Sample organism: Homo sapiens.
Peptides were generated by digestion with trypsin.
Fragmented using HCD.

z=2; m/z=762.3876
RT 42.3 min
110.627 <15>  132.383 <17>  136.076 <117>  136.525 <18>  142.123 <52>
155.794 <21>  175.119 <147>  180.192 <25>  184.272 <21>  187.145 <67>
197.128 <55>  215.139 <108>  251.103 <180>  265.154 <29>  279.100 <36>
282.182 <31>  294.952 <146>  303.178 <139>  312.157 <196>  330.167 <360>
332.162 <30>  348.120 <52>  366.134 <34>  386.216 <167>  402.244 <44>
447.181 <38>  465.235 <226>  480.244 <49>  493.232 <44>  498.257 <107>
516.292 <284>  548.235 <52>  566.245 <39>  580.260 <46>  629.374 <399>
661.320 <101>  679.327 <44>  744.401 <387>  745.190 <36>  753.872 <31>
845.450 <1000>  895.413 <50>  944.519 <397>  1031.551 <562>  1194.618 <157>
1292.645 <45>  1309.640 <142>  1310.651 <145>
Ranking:
#1 LTN[Deamidated]YSVTDLNVQR, probability 99%
Chemical formula: C65H106N18O24
Theoretical neutral mass: 1522.7627 Da
Backbone bonds with an ion: 11 of 12
From protein: Interferon gamma (IFNG, P01579)
Species: Homo sapiens
Neutral mass: 1522.761 Da
Order taken from the database: L1-T2
Assigned peaks: 136.076 -> imm. Y; 175.119 -> y1; 187.145 -> a2; 197.128 -> b2-H2O; 215.139 -> b2; 251.103 -> internal YS; 279.100 -> internal N[Deamidated]Y; 303.178 -> y2; 312.157 -> b3-H2O; 330.167 -> b3; 402.244 -> y3; 465.235 -> a4; 493.232 -> b4; 516.292 -> y4; 580.260 -> b5; 629.374 -> y5; 661.320 -> b6-H2O; 679.327 -> b6; 744.401 -> y6; 753.872 -> precursor-NH3++; 845.450 -> y7; 895.413 -> b8; 944.519 -> y8; 1031.551 -> y9; 1194.618 -> y10; 1309.640 -> y11; 1310.651 -> y11 M+1